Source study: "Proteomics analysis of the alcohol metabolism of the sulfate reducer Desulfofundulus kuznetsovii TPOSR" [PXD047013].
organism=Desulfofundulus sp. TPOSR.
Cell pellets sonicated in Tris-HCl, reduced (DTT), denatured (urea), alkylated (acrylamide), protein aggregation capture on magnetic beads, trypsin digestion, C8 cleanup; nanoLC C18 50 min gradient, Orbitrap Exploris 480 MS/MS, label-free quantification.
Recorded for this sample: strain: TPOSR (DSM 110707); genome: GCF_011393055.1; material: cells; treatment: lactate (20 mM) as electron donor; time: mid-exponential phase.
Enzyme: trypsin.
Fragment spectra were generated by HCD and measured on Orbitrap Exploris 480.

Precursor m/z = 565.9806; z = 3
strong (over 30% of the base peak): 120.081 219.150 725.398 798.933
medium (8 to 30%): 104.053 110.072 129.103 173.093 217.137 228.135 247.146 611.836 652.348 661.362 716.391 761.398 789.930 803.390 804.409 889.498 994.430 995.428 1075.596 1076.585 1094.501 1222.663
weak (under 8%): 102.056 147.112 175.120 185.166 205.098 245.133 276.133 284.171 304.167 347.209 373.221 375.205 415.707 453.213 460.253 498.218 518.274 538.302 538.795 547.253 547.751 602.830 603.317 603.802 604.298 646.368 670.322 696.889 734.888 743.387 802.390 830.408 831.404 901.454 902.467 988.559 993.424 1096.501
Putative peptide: VFGAVFSVKN(+0.98)KSFHK
Match confidence: 0.99
Modified residues: deamidation on N10; Monoisotopic mass: 1694.9144 Da; Precursor error: +3.3 ppm; Cleavages seen: 13 of 14; Measured neutral mass: 1694.920 Da; Order not fixed by the main ion series: S12-F13
Explained peaks:
110.072: immonium H
120.081: immonium F
129.103: y1-H2O
147.112: y1
205.098: int(FG)
219.150: a2
228.135: int(GAV)
247.146: b2
276.133: int(FGA)
284.171: y2
304.167: b3
347.209: a4
375.205: b4
518.274: y4
538.302: y9 2+
602.830: y10-H2O 2+
611.836: y10 2+
646.368: y5
661.362: y11 2+
696.889: y12 2+
716.391: y13-H2O 2+
725.398: y13 2+
743.387: y6-H2O
761.398: y6
789.930: y14-H2O 2+
798.933: y14 2+
889.498: y7
988.559: y8
1075.596: y9
1222.663: y10